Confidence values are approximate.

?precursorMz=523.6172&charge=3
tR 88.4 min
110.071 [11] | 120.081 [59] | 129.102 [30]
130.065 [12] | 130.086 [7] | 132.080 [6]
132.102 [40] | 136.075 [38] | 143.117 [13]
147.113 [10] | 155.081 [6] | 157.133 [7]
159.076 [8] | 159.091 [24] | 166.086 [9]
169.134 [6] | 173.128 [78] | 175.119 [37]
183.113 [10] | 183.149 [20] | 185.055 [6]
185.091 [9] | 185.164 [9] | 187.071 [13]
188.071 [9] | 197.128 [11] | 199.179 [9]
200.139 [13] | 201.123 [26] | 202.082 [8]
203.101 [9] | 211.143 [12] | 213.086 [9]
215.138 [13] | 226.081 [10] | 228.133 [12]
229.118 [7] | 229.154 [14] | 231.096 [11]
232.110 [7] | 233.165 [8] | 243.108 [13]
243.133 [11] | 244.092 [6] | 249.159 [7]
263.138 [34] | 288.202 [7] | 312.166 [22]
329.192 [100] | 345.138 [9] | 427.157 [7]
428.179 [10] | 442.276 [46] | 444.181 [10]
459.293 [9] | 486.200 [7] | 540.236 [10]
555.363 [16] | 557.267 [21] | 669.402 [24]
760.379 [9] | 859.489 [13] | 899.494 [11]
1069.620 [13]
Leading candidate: SNQNLITENLLPGR [0.99]
Mods: none
Molecular formula: C66H113N21O23
Mass error: -1.3 ppm
Residues the ladder does not order: S1-N2, Q3-N4, T7-E8, P12-G13
Identified fragments:
175.119 → y1
185.055 → b2-17
202.082 → b2
312.166 → y3-17
329.192 → y3
345.138 → TEN internal
427.157 → b4-17
442.276 → y4
444.181 → b4
540.236 → b5-17
555.363 → y5
557.267 → b5
669.402 → y6
899.494 → y8

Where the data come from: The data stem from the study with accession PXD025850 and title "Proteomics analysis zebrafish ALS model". This sample is of Danio rerio origin. Recorded for this sample: material: whole larvae; time: 6 days post fertilization. The digestion used trypsin. These spectra were measured on Q Exactive.